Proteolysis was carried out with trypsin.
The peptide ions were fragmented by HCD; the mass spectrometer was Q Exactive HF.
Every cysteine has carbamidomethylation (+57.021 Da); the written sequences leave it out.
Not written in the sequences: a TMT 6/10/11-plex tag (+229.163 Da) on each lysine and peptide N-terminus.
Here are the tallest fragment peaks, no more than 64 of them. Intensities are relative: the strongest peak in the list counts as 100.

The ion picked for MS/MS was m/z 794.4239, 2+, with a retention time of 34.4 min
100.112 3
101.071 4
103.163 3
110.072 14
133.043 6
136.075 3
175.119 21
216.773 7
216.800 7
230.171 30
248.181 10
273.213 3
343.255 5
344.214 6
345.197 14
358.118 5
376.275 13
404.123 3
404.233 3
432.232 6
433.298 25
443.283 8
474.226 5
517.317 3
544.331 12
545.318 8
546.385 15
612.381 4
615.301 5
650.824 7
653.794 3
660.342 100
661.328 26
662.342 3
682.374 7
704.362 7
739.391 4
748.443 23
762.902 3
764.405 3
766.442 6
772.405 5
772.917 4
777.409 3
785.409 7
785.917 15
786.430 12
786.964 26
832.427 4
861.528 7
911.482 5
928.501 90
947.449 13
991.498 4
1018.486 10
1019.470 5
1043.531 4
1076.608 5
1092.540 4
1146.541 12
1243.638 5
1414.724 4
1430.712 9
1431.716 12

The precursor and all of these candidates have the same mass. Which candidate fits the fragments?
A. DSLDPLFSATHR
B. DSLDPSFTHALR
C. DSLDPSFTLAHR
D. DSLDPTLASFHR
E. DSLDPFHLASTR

Answer: B

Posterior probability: 99%
Assignments: 110.072 imm H, 175.119 y1, 230.171 whole tag, 345.197 b1, 404.233 a2, 432.232 b2, 517.317 a3, 545.318 b3, 615.301 b9(2+), 650.824 b10(2+), 660.342 b4, 739.391 b5-18, 785.409 parent-18(2+), 785.917 parent-17(2+), 911.482 y8-17, 928.501 y8, 991.498 b7, 1043.531 y9, 1092.540 b8, 1243.638 y11